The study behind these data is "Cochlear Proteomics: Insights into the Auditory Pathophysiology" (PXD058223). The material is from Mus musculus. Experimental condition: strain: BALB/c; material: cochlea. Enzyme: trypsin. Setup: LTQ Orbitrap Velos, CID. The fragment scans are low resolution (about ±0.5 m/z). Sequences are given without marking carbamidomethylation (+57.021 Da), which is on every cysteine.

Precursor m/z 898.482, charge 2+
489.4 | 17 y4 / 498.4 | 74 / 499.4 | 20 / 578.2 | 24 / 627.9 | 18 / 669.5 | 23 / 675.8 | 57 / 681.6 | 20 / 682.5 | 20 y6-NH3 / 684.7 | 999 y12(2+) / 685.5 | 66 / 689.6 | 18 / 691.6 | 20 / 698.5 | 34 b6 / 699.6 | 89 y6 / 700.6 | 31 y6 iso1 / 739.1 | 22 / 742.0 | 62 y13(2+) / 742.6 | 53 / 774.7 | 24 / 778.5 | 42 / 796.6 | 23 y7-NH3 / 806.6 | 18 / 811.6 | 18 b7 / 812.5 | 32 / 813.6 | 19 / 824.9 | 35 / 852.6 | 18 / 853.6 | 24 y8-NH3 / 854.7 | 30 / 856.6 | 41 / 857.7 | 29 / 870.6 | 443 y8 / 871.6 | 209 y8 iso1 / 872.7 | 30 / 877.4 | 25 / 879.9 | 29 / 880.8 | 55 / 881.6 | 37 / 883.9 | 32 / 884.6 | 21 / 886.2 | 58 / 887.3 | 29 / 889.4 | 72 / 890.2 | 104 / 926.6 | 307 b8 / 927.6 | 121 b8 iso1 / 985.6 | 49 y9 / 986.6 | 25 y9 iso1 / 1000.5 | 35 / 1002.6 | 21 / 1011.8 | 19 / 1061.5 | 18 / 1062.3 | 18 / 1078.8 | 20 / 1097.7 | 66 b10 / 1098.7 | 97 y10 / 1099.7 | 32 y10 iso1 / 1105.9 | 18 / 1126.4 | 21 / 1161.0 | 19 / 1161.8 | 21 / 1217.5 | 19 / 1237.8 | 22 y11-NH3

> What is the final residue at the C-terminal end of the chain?
R, that is, arginine.

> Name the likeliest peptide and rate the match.
ALEDIRLDGNPINLSR (secure)

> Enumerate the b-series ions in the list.
b6, b7, b8 and b10.

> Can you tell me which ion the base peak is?
For m/z 684.7, the assignment is y12(2+): the last 12 residues (IRLDGNPINLSR), charge 2+.

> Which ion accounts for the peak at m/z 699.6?
The signal at m/z 699.6 corresponds to y6, namely the last 6 residues (PINLSR), charge 1+.